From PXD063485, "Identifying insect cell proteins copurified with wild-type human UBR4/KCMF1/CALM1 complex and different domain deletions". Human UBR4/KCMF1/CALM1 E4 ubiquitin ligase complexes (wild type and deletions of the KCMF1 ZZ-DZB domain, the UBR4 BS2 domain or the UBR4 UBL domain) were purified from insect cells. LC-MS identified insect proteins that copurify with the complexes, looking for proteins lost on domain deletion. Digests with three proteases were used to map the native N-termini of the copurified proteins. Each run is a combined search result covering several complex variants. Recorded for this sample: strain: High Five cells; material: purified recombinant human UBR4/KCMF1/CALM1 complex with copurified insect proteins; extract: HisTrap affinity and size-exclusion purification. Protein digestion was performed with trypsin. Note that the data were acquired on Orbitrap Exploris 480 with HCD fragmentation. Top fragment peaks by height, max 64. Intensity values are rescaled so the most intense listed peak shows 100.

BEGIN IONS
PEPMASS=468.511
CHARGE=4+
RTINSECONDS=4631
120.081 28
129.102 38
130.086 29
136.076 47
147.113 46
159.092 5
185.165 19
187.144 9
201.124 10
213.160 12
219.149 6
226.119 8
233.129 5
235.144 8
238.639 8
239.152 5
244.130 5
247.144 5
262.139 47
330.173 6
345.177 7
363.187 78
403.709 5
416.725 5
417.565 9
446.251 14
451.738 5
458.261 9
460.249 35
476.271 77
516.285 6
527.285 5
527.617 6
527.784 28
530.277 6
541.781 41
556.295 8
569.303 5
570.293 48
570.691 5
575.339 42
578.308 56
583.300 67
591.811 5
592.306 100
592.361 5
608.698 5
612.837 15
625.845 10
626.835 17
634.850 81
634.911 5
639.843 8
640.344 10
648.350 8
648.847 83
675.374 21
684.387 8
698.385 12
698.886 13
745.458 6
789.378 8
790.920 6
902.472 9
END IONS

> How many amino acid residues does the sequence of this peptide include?
Residue count: 15.

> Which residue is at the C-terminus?
Lysine, symbol K.

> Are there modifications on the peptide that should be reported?
Reportable modification: yes; carbamidomethylation on C3.

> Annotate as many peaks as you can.
147.113 = y1, 262.139 = y2, 363.187 = y3, 476.271 = y4, 238.639 = y4++, 575.339 = y5, 330.173 = b5++, 403.709 = b6++, 460.249 = b7++, 541.781 = b8++, 592.306 = b9++, 648.847 = b10++, 698.385 = b11++, 129.102 = y1-H2O, 130.086 = y1-NH3, 244.130 = y2-H2O, 345.177 = y3-H2O, 458.261 = y4-H2O, 239.152 = b2-NH3, 120.081 = b2-NH3++, 789.378 = b6-NH3, 902.472 = b7-NH3, 451.738 = b7-NH3++, 583.300 = b9-H2O++, 639.843 = b10-H2O++, 185.165 = int(LV-CO), 213.160 = int(LV), 136.076 = immonium Y, 640.344 = b10-H2O++ iso1, 698.886 = b11++ iso1

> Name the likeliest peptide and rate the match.
VRC[+57.0215]SRFLYTLVITDK
Conf.: 0.99

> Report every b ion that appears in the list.
b5, b6, b7, b8, b9, b10 and b11.

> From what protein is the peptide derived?
Large ribosomal subunit protein eL38 (LOC113508086, A0A7E5X2F8), residues 36 to 50.

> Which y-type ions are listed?
y1, y2, y3, y4 and y5.